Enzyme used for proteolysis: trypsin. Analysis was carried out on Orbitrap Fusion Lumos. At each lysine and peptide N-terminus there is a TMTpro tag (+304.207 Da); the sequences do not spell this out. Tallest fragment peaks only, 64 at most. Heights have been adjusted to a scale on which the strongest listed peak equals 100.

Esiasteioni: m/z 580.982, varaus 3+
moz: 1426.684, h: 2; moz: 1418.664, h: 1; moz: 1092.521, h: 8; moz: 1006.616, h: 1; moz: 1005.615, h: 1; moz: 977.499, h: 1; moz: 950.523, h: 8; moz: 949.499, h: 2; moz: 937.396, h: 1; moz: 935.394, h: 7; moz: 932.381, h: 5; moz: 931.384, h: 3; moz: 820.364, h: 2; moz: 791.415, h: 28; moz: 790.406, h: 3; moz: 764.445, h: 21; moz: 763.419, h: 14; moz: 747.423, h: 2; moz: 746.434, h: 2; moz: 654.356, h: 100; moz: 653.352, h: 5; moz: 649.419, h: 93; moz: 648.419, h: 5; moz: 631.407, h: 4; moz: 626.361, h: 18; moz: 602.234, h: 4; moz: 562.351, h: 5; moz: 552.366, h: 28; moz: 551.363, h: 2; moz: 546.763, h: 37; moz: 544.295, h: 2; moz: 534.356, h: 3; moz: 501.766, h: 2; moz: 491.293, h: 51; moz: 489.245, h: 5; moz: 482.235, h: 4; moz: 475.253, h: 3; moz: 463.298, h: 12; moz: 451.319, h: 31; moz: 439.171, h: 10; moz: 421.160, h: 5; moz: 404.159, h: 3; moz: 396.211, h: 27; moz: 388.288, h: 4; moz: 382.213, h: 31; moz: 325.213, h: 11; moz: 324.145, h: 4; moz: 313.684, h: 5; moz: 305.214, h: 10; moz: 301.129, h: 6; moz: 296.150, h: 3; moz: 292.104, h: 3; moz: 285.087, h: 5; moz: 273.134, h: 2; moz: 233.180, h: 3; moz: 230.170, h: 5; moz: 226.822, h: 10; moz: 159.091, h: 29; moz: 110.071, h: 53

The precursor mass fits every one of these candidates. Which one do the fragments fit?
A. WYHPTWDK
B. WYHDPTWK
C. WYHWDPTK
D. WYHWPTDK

C - WYHWDPTK.

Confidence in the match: 0.99
What each peak is: 451.319 = y1, 552.366 = y2, 649.419 = y3, 325.213 = y3 2+, 764.445 = y4, 950.523 = y5, 544.295 = y6 2+, 491.293 = b1, 654.356 = b2, 791.415 = b3, 396.211 = b3 2+, 977.499 = b4, 489.245 = b4 2+, 1092.521 = b5, 546.763 = b5 2+, 534.356 = y2-H2O, 631.407 = y3-H2O, 746.434 = y4-H2O, 747.423 = y4-NH3, 463.298 = a1, 626.361 = a2, 763.419 = a3, 949.499 = a4, 273.134 = int(YH-CO), 296.150 = int(HW-CO), 301.129 = int(YH), 324.145 = int(HW), 439.171 = int(HWD), 602.234 = int(YHWD), 110.071 = imm H, 159.091 = imm W, 305.214 = intact tag